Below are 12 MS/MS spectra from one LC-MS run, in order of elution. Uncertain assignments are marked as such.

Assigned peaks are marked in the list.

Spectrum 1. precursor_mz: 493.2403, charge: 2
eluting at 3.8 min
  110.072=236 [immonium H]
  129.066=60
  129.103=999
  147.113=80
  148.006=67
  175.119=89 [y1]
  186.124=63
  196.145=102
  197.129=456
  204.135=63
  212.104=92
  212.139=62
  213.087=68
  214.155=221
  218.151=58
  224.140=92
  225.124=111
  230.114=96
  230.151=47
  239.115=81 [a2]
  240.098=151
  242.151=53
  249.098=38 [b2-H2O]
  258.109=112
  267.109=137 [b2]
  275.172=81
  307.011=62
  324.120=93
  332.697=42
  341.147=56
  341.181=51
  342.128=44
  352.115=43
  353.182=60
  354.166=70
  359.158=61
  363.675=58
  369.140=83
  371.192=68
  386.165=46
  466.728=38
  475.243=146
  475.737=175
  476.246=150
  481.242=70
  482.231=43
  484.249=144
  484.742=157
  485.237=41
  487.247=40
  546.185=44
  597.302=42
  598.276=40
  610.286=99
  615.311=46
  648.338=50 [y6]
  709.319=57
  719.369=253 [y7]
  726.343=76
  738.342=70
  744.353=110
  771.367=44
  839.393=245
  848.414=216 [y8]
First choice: HEATTAAER
Assignment confidence: confident

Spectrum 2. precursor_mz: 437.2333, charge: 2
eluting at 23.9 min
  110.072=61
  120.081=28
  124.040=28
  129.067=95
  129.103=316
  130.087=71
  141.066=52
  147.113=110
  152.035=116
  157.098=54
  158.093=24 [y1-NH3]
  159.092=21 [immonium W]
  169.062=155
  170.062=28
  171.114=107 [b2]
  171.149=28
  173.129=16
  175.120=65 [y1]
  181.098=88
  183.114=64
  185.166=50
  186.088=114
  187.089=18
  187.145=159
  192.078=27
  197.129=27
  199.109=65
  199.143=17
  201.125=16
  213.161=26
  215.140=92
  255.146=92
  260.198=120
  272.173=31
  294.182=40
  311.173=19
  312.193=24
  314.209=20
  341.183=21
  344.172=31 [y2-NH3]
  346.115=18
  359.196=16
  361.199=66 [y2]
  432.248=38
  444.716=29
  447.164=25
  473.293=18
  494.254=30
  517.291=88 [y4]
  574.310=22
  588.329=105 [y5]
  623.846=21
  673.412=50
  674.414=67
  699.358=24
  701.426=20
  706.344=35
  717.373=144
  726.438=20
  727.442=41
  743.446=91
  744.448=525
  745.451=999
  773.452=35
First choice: LGDAGVWR
Assignment confidence: probable

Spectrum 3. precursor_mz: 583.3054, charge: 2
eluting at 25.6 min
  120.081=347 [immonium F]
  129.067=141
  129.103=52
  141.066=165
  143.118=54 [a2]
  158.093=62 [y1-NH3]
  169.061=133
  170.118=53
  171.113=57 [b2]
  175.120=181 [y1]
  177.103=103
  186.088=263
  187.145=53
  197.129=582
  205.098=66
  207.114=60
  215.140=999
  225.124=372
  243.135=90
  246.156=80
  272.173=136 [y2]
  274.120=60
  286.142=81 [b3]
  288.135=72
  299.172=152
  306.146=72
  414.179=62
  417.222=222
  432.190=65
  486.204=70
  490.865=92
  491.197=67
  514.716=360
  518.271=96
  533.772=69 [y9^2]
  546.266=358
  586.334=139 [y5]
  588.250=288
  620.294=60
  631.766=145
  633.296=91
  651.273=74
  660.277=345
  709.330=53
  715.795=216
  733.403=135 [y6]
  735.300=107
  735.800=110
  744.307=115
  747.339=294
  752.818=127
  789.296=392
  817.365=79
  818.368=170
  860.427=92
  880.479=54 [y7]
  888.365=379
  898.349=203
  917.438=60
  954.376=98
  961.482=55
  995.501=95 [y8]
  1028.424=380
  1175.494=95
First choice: VADFFGKEPR
Assignment confidence: probable
Probable co-eluting peptide: GFTLNDAANSR, charge 2, m/z 583.29; its peaks: b2 205.10, b3 306.15, y5 518.27, y6 633.30, y7 747.34, y8 860.43

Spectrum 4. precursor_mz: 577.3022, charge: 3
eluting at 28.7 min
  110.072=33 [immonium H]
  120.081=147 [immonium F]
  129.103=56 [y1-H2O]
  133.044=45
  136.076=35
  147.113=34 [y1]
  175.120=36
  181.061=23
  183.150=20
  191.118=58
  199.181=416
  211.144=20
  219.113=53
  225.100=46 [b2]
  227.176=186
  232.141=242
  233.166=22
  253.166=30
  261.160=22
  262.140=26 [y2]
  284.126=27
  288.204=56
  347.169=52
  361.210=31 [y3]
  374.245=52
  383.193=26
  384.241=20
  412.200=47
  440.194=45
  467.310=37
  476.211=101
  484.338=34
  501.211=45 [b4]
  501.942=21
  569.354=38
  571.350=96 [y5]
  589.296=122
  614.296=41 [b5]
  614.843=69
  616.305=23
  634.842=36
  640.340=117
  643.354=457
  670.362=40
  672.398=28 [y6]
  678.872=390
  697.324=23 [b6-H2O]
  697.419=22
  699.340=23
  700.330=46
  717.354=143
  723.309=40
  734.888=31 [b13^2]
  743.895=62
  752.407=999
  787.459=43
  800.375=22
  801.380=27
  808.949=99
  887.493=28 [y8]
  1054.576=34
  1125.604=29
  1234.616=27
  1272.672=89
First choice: SHFELTQNTTPIVDK
Assignment confidence: probable

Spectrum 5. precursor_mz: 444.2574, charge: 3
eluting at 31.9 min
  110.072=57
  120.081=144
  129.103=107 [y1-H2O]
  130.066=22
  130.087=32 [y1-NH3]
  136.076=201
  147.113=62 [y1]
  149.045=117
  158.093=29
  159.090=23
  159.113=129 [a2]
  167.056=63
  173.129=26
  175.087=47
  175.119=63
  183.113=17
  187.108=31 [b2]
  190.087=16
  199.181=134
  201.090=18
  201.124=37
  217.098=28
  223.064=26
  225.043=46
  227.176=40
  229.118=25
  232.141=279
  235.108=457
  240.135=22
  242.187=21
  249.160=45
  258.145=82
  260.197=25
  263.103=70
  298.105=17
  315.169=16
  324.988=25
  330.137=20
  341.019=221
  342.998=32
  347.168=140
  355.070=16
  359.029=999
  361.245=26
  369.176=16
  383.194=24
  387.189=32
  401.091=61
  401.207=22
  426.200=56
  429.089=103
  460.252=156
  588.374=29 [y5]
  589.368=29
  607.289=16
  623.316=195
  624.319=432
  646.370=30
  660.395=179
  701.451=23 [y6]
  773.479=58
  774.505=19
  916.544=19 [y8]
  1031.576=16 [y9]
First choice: SVLDSQLAEIKK
Assignment confidence: probable

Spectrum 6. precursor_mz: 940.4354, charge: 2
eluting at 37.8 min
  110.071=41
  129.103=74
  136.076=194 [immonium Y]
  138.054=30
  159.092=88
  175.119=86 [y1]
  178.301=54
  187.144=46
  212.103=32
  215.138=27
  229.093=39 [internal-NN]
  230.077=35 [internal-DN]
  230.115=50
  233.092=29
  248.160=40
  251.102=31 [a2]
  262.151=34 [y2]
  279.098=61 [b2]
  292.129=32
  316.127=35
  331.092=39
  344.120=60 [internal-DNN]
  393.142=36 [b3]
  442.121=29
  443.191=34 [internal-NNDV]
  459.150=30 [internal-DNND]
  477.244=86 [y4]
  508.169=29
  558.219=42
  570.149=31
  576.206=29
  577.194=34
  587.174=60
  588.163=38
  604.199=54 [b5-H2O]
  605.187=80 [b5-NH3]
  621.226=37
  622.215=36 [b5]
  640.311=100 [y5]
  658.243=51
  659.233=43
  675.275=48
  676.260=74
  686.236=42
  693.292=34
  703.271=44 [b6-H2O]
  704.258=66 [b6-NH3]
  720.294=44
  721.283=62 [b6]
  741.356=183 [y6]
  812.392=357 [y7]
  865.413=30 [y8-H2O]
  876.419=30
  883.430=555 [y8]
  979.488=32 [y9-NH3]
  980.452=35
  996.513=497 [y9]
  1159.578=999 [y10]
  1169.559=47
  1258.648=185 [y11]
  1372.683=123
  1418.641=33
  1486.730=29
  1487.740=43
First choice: YDNNDVYLAATYSQSR
Assignment confidence: likely
Alternative assignments: YDNDNVYLAATYSQSR [unlikely]
The order of two neighbouring residues is in doubt.

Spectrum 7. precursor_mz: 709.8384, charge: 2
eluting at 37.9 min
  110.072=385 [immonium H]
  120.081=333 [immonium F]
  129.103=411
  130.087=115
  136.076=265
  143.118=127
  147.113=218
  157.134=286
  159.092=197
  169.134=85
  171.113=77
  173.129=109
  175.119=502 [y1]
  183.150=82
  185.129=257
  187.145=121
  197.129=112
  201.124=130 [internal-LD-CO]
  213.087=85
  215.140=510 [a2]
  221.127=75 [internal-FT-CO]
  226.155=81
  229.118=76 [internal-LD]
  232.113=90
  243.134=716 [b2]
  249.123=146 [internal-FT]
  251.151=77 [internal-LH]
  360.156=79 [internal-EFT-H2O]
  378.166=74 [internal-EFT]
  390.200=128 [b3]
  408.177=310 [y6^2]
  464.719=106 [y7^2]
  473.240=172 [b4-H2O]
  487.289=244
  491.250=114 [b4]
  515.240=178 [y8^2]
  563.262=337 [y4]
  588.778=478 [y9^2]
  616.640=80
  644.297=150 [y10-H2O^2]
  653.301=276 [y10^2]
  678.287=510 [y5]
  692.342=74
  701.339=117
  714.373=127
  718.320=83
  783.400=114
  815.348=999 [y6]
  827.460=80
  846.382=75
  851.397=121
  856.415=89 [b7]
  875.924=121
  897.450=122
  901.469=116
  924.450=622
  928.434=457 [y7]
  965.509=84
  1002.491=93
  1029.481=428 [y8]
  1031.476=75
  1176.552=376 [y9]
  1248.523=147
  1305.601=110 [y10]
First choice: IEFTLHDC[+57.0215]LDR
Assignment confidence: probable

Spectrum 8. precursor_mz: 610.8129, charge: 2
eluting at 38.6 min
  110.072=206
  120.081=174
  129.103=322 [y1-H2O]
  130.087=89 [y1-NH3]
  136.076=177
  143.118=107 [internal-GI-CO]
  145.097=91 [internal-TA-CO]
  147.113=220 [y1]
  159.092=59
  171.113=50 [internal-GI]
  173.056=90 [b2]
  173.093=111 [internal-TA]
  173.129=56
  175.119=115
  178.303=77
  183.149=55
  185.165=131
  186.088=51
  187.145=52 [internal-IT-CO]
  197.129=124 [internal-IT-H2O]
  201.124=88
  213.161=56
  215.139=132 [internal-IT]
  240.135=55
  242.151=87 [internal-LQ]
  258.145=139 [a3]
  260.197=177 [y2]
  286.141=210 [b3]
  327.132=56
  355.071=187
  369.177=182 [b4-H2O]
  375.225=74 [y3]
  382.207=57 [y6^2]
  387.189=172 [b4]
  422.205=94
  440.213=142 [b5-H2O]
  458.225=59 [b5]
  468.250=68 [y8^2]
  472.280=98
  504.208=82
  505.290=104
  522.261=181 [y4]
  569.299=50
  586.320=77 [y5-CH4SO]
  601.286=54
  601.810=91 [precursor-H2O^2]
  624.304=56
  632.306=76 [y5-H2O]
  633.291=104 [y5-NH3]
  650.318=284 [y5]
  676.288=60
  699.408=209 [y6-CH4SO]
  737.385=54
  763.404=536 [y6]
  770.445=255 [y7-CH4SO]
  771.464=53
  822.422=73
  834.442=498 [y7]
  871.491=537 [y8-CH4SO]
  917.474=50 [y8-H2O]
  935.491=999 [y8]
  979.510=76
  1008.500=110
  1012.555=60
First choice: DGITALQM[+15.9949]DIK
Assignment confidence: confident

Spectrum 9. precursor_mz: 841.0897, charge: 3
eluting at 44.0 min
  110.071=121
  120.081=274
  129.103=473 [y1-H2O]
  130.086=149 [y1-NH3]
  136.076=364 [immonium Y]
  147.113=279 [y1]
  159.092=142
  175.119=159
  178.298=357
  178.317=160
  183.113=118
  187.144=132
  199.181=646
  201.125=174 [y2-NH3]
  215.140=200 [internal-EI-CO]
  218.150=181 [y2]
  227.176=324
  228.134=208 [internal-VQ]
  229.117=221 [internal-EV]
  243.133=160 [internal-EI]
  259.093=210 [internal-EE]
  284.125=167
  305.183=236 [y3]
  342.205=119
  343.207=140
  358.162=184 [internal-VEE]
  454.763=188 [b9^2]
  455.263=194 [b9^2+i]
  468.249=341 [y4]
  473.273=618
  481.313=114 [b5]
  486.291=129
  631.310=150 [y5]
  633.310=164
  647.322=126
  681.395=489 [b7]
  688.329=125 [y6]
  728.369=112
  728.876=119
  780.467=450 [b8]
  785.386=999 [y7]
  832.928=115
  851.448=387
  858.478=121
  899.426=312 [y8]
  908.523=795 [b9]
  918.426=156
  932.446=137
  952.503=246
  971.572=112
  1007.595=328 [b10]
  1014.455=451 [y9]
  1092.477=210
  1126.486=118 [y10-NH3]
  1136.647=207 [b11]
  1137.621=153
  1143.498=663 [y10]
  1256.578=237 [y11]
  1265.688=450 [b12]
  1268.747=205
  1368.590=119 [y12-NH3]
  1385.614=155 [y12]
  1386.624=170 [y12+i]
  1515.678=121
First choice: KPLAAAEVQVEEIEDNPGYYSAK
Assignment confidence: confident

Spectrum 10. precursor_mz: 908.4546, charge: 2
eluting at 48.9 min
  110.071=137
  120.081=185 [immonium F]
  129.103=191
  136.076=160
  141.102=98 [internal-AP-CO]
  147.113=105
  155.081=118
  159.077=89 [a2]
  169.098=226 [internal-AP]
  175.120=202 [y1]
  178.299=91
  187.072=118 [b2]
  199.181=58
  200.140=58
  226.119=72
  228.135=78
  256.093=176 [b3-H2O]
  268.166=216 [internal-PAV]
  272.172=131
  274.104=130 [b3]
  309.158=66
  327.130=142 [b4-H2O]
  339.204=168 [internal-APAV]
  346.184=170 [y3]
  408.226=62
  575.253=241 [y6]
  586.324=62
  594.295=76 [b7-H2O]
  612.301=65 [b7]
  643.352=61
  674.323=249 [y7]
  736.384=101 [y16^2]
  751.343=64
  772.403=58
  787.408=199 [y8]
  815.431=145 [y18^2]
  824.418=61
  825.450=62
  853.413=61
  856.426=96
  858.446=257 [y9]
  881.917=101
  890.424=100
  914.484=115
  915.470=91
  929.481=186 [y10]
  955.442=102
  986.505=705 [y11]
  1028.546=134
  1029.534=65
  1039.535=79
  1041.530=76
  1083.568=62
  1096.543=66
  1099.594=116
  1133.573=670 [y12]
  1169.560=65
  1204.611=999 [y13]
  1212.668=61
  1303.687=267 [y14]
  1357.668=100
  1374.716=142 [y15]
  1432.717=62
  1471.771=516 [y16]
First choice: GESAPAVAFGAAIVGGDNGR
Assignment confidence: confident

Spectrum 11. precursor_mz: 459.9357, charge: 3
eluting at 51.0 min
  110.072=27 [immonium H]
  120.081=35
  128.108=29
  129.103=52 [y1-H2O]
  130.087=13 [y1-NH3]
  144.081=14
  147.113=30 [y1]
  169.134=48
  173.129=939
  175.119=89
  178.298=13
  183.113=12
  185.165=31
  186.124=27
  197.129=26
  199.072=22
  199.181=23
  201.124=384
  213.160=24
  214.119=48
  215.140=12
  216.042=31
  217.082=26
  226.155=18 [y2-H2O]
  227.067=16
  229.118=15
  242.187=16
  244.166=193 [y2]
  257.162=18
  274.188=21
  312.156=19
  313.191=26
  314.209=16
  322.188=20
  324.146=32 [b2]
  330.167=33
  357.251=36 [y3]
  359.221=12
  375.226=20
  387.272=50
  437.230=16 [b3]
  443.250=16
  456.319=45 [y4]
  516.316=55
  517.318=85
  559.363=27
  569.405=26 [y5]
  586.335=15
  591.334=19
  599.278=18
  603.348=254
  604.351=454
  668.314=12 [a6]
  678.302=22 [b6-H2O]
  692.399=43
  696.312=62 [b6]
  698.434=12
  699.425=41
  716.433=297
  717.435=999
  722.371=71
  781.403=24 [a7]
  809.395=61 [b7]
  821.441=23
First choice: WHLDSGLIVIPK
Assignment confidence: probable
Probable co-eluting peptide: SILSELVR, charge 2, m/z 458.78; its peaks: y1 175.12, b2 201.12, y2 274.19, b3 314.21, y3 387.27, y4 516.32, y5 603.35, y6 716.43

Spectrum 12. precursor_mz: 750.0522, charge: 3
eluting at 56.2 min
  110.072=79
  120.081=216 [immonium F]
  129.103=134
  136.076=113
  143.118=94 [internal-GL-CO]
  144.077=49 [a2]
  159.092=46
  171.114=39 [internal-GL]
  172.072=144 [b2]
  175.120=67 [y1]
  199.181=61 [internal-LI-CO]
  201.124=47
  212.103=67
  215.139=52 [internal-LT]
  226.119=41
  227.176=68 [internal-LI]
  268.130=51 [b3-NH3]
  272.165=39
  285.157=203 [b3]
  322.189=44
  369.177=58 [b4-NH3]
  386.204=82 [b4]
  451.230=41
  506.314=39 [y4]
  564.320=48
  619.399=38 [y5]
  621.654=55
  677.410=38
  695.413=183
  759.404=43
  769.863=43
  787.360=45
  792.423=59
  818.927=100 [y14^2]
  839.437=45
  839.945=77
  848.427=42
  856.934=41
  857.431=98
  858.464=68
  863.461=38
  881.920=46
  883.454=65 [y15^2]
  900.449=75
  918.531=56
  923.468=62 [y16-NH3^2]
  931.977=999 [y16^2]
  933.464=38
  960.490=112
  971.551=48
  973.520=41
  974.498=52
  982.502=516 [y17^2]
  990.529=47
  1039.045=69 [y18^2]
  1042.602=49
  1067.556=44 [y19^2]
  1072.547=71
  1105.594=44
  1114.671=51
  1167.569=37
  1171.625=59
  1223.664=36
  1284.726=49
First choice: NGLTPENGFRDEAEVLIFAR
Assignment confidence: confident

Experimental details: Peptides were generated by digestion with trypsin. Instrument: Orbitrap Fusion Lumos, HCD.